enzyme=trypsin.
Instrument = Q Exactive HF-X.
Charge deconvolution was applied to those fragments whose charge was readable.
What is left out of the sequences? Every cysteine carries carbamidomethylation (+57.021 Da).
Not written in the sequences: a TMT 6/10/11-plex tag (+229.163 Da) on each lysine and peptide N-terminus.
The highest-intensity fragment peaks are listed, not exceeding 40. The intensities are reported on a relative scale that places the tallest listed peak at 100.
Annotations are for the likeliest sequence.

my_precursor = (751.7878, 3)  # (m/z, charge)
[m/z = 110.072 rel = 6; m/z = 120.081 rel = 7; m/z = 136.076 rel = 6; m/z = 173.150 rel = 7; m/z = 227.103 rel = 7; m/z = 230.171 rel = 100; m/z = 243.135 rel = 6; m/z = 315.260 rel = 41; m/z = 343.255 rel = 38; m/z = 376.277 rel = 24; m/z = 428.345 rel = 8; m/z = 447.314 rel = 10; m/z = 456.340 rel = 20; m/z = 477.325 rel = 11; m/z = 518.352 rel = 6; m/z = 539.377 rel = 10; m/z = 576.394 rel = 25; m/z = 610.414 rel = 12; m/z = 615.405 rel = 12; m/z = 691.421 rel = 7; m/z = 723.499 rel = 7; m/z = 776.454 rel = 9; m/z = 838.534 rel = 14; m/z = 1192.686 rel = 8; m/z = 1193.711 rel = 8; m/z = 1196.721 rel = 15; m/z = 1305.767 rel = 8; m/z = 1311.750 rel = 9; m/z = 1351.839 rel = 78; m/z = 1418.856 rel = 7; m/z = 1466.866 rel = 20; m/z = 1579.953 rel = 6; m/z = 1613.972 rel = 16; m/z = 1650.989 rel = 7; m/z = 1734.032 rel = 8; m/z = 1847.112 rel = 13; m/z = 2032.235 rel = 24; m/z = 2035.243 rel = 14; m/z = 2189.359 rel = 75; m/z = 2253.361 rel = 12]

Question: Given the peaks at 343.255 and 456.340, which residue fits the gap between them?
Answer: The peaks are 113.085 apart, matching leucine or isoleucine (L/I) with residue mass 113.084.

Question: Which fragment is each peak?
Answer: imm. F 120.081; tag ion 230.171; a1 315.260; b1 343.255; y1 376.277; a2 428.345; b2 456.340; y2 477.325; b3-CH4SO 539.377; y3 576.394; b4-CH4SO 610.414; y4 691.421; b5-CH4SO 723.499; y8 1351.839; y9 1466.866; y10 1579.953; b11-CH4SO 1613.972; y11 1650.989; y12-CH4SO 1734.032; y13-CH4SO 1847.112; precursor 2253.361

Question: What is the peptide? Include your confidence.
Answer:
- ILM[Oxidation]AIN[Deamidated]GKVFDVTK [98%]

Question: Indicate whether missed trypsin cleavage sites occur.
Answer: 1 (after K8).

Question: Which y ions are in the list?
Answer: y1, y2, y3, y4, y8, y9, y10 and y11.

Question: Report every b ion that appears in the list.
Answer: b1 and b2.